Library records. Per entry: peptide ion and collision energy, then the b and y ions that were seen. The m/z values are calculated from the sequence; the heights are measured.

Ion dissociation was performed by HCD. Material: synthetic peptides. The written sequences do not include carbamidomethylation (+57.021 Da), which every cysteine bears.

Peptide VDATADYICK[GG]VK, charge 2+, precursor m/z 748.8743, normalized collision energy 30
mass = 147.113 | y = 19 | label = y1
mass = 215.103 | y = 68 | label = b2
mass = 246.181 | y = 10 | label = y2
mass = 286.140 | y = 40 | label = b3
mass = 387.187 | y = 18 | label = b4
mass = 458.225 | y = 6 | label = b5
mass = 462.752 | y = 2 | label = y6^2
mass = 488.319 | y = 19 | label = y3
mass = 520.266 | y = 4 | label = y7^2
mass = 555.784 | y = 6 | label = y8^2
mass = 573.251 | y = 9 | label = b6
mass = 606.308 | y = 10 | label = y9^2
mass = 641.827 | y = 13 | label = y10^2
mass = 648.350 | y = 70 | label = y4
mass = 699.340 | y = 6 | label = y11^2
mass = 736.315 | y = 6 | label = b7
mass = 761.434 | y = 54 | label = y5
mass = 849.399 | y = 3 | label = b8
mass = 924.497 | y = 60 | label = y6
mass = 1039.524 | y = 100 | label = y7
mass = 1110.561 | y = 84 | label = y8
mass = 1211.609 | y = 36 | label = y9
mass = 1251.567 | y = 2 | label = b10
mass = 1282.646 | y = 17 | label = y10
mass = 1397.673 | y = 8 | label = y11

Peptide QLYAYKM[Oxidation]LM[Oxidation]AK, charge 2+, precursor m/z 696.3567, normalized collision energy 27
mass = 147.113 | y = 78 | label = y1
mass = 218.150 | y = 33 | label = y2
mass = 242.150 | y = 100 | label = b2
mass = 365.185 | y = 22 | label = y3
mass = 405.213 | y = 56 | label = b3
mass = 476.250 | y = 22 | label = b4
mass = 478.269 | y = 11 | label = y4
mass = 494.254 | y = 22 | label = y8^2
mass = 575.785 | y = 100 | label = y9^2
mass = 625.305 | y = 33 | label = y5
mass = 753.400 | y = 100 | label = y6
mass = 916.463 | y = 56 | label = y7
mass = 987.500 | y = 78 | label = y8
mass = 1150.563 | y = 89 | label = y9

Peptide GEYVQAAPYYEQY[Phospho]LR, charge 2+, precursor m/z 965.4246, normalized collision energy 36
mass = 175.119 | y = 13 | label = y1
mass = 187.071 | y = 17 | label = b2
mass = 288.203 | y = 2 | label = y2
mass = 350.135 | y = 34 | label = b3
mass = 449.203 | y = 6 | label = b4
mass = 531.233 | y = 5 | label = y3
mass = 606.260 | y = 2 | label = y8^2
mass = 648.299 | y = 2 | label = b6
mass = 659.291 | y = 9 | label = y4
mass = 788.334 | y = 2 | label = y5
mass = 951.397 | y = 18 | label = y6
mass = 1114.460 | y = 12 | label = y7
mass = 1211.513 | y = 100 | label = y8
mass = 1282.550 | y = 23 | label = y9
mass = 1353.588 | y = 20 | label = y10